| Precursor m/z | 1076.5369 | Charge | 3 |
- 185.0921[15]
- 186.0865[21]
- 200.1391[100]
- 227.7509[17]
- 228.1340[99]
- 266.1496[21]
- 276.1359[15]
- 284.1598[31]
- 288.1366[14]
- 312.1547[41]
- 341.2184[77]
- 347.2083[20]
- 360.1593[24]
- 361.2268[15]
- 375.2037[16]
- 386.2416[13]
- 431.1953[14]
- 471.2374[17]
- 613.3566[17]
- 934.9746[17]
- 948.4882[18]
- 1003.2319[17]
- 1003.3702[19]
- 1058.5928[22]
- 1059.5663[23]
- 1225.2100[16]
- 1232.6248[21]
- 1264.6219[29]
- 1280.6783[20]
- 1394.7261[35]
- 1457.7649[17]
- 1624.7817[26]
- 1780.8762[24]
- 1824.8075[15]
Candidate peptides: {"NLIMDIPSVM(+15.99)GFLGVDDNPTPLRPDEVEK": "very likely"}
PTMs: oxidation on M10
Calculated mass: 3226.5890 Da
Precursor mass error: -0.0 ppm
Cleavages seen: 7 of 28
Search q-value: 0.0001
Source protein: Transcription termination/antitermination protein NusG (nusG, Q8KG20)
Precursor neutral mass: 3226.589 Da
Residues whose order the peaks leave open: N1-L2, M4-I6, P7-L13, G14-V15, P19-K29
Explained peaks:
  185.09 int. PS
  200.14 a2
  228.13 b2
  266.15 int. PSV-H2O
  284.16 int. PSV
  341.22 b3
  360.16 int. IMD
  375.20 int. GFLG
  431.20 int. PSVM(+15.99)
  1232.62 y23-CH4SO++
  1264.62 y23++
  1280.68 y11
  1394.73 y12
  1624.78 y14
  1780.88 y16

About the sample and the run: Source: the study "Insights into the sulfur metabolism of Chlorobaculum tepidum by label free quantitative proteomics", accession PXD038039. The biological material was derived from Chlorobaculum tepidum TLS. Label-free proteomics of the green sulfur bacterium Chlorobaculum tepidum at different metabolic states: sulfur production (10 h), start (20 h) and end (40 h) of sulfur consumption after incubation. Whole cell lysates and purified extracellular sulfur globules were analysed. Experimental condition: material: whole cell lysate; time: 40 hours post incubation. Peptides were produced with trypsin as the protease. Fragmented by HCD.